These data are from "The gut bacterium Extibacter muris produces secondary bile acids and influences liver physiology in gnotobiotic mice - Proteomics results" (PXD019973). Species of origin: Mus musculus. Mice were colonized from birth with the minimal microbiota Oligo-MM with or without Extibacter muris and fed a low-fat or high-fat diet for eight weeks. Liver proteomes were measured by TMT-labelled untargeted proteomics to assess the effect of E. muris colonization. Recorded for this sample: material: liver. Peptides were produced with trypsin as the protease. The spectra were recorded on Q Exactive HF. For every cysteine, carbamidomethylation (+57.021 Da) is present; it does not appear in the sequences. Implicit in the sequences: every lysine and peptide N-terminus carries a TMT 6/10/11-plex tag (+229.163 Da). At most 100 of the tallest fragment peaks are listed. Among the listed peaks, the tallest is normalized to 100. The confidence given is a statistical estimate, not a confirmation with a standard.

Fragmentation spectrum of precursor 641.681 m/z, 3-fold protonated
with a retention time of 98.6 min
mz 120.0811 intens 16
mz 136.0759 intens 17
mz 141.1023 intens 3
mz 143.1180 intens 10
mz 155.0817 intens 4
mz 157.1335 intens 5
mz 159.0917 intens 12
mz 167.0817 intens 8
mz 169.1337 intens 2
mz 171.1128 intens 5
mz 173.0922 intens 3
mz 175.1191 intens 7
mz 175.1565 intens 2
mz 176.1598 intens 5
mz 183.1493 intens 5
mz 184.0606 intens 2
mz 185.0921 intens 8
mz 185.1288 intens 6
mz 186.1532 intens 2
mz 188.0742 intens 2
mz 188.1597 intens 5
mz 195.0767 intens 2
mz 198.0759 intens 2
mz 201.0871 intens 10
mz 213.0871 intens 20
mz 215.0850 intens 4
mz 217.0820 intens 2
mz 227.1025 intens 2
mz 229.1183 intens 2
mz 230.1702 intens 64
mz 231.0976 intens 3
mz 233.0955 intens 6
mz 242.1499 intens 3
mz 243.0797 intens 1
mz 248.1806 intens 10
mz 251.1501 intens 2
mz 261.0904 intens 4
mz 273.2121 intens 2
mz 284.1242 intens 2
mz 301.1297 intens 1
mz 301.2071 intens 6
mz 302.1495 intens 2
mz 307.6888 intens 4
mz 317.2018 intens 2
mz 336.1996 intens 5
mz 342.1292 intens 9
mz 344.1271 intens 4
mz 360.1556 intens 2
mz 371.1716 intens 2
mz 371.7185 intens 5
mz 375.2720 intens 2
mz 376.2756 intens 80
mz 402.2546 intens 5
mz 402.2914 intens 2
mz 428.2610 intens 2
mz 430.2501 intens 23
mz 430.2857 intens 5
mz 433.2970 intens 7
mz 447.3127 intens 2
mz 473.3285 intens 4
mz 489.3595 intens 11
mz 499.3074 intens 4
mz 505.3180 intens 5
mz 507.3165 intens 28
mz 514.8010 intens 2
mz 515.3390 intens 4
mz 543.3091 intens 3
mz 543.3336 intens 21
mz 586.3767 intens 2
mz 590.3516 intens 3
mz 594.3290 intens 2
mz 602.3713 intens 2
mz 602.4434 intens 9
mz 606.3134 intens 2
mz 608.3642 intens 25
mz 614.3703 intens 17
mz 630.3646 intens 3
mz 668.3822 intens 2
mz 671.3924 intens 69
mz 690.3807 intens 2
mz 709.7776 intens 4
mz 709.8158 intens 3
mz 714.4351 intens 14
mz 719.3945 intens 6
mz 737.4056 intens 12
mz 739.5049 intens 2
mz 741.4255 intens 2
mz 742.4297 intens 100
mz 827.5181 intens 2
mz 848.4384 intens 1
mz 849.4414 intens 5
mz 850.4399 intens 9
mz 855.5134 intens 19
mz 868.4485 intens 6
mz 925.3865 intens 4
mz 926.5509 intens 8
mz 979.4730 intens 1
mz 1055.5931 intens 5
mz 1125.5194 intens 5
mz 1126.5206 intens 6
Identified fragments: y1 at 376.2756, y2 at 507.3165, y3 at 608.3642, y4 at 737.4056, y5 at 868.4485, b1 at 301.2071, b2 at 430.2501, b3 at 543.3336, b4 at 614.3703, b5 at 671.3924, b6 at 742.4297, b7 at 855.5134, b8 at 926.5509, b9 at 1055.5931, y3-18 at 590.3516, y4-18 at 719.3945, y5-18 at 850.4399, y6-18 at 979.4730, a1 at 273.2121, a2 at 402.2546, a3 at 515.3390, a4 at 586.3767, a6 at 714.4351, a7 at 827.5181, internal-LA-28 at 157.1335, internal-AE-28 at 173.0922, internal-LA at 185.1288, internal-AE at 201.0871, internal-ET-18 at 213.0871, internal-TM-18 at 215.0850, internal-ET at 231.0976, internal-TM at 233.0955, internal-LAG at 242.1499, internal-EM-18 at 243.0797, internal-EM at 261.0904, whole tag at 230.1702
Rank 1: AELAGALAEMETMK, very high
Modified residues: only the fixed ones
Monoisotopic mass: 1922.0259 Da
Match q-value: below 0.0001
Source protein: Rab GTPase-binding effector protein 2 (Rabep2, Q91WG2)
Residues: 32-45
Residues whose order the peaks leave open: none